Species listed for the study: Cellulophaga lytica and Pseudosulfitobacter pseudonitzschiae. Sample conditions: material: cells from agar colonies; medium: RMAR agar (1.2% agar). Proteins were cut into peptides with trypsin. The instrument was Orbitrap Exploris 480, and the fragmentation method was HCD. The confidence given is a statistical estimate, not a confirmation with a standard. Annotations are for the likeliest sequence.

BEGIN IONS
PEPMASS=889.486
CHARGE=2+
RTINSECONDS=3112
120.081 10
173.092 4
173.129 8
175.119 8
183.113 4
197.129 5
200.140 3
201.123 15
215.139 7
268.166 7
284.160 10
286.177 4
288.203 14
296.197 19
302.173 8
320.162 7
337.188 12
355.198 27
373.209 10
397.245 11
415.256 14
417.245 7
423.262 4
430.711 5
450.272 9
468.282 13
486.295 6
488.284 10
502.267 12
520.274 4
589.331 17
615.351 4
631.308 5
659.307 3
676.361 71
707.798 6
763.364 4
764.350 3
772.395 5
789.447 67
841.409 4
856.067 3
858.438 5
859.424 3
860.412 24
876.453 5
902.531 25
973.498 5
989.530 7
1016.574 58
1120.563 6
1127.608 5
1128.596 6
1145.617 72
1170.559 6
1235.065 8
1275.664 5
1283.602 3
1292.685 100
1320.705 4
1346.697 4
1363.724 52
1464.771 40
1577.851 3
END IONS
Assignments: {"175.119": "y1 +R", "288.203": "y2 +L", "417.245": "y3 +E", "488.284": "y4 +A", "589.331": "y5 +T", "676.361": "y6 +S", "789.447": "y7 +L", "902.531": "y8 +L", "1016.574": "y9 +N", "1145.617": "y10 +E", "1292.685": "y11 +F", "1363.724": "y12 +A", "1464.771": "y13 +T", "1577.851": "y14 +I", "201.123": "b2 +LS", "415.256": "b4 +IT", "486.295": "b5 +A", "876.453": "b8 +FEN", "989.530": "b9 +L", "1127.608": "y10-H2O", "1128.596": "y10-NH3", "1275.664": "y11-NH3", "1346.697": "y12-NH3", "183.113": "b2-H2O", "296.197": "b3-H2O", "397.245": "b4-H2O", "468.282": "b5-H2O", "615.351": "b6-H2O", "858.438": "b8-H2O", "859.424": "b8-NH3", "173.129": "a2", "173.092": "TA internal", "197.129": "IT-H2O internal", "215.139": "IT internal", "268.166": "ITA-H2O internal", "284.160": "SIT-H2O internal", "286.177": "ITA internal", "302.173": "SIT internal", "320.162": "TAF internal", "373.209": "SITA internal", "120.081": "imm(F)"}
Possible peptides:
- LSITAFENLLSTAELR (90%)
Formula: C79H132N20O26 | Calculated mass: 1776.9622 Da | Share of listed intensity explained: 82% | Backbone bonds with an ion: 14 of 15 | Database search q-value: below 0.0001 | Source protein: Magnesium chelatase subunit Chll (Celly_2532, F0RIK5) | Residues: 310-325 | Organism: Cellulophaga lytica | Precursor neutral mass: 1776.957 Da | Residues the ladder does not order: L1-S2